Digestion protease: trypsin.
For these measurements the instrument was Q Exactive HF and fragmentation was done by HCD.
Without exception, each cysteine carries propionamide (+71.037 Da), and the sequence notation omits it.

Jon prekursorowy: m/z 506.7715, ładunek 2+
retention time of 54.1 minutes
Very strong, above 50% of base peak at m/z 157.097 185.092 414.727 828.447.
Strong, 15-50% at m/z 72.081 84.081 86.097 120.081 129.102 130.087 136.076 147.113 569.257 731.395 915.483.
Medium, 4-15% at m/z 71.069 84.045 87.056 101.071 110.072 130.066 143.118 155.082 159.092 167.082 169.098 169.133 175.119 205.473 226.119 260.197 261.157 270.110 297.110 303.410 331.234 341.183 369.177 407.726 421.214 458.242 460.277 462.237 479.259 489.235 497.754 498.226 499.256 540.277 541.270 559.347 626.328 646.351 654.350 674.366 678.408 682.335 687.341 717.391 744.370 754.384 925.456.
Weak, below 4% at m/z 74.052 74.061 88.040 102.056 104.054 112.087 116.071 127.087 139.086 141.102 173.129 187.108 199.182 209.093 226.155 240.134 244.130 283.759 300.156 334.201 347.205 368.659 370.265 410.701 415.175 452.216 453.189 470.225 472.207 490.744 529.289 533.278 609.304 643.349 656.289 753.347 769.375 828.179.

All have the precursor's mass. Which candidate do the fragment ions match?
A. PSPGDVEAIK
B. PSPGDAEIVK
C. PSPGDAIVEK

A, sequence PSPGDVEAIK. In terms of matched b and y ions, the counts are 12 for A, 9 for B and 9 for C.

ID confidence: very high
Peak identities: 147.113 y1; 260.197 y2; 331.234 y3; 460.277 y4; 559.347 y5; 731.395 y7; 828.447 y8; 414.727 y8^2+; 915.483 y9; 458.242 y9^2+; 185.092 b2; 753.347 b8; 129.102 y1-18; 130.087 y1-17; 167.082 b2-18; 157.097 a2; 127.087 int PG-28; 155.082 int PG; 270.110 int PGD; 300.156 int VEA; 369.177 int PGDV; 569.257 int PGDVEA; 72.081 Imm-V; 84.045 Imm-E-18; 84.081 Imm-K-17; 86.097 Imm-L/I; 88.040 Imm-D; 102.056 Imm-E